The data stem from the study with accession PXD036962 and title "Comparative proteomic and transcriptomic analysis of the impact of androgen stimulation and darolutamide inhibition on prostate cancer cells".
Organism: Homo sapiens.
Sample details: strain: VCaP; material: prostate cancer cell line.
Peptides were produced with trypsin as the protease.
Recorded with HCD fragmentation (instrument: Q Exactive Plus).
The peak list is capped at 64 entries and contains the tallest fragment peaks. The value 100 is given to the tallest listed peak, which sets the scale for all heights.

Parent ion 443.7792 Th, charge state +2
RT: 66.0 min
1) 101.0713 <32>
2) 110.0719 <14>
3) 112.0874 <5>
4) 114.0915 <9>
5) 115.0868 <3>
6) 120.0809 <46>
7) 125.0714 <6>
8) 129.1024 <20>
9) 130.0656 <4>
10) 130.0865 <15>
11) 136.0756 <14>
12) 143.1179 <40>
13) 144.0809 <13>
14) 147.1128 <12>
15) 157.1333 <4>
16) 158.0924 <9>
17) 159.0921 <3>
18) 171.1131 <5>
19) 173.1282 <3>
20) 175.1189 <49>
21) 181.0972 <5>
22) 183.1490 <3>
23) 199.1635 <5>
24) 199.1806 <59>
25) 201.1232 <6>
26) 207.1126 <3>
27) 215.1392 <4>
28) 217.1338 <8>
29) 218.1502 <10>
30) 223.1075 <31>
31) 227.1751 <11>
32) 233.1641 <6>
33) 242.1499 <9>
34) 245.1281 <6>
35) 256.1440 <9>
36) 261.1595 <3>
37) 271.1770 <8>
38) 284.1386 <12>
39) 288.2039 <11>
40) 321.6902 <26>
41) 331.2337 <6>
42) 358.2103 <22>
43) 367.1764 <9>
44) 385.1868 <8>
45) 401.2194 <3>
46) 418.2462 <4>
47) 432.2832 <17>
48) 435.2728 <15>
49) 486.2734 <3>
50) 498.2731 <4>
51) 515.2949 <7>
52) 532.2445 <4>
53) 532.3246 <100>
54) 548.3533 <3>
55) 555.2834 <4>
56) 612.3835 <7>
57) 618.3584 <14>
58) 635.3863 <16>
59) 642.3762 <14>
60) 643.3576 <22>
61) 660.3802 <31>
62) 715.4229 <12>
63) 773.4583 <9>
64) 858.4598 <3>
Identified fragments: 101.0713 = Imm-Q, 112.0874 = Imm-R-NH3, 120.0809 = Imm-F, 158.0924 = y1-NH3, 175.1189 = y1, 199.1806 = a2, 217.1338 = internal PF-CO, 227.1751 = b2, 233.1641 = internal FL-CO, 242.1499 = internal LQ, 245.1281 = internal PF, 261.1595 = internal FL, 271.1770 = y2-NH3, 288.2039 = y2, 358.2103 = internal PFL, 418.2462 = y3-NH3, 435.2728 = y3, 486.2734 = internal LQPF, 515.2949 = y4-NH3, 532.3246 = y4, 643.3576 = y5-NH3, 660.3802 = y5, 773.4583 = y6
Possible identities: {"LLQPFLR": "99%"}
Monoisotopic mass: 885.5436 Da; Precursor mass error: +0.3 ppm; Share of listed intensity explained: 54%; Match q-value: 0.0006; From protein: Protein phosphatase Slingshot homolog 2 (SSH2, Q76I76); Organism: Homo sapiens; Measured neutral mass: 885.544 Da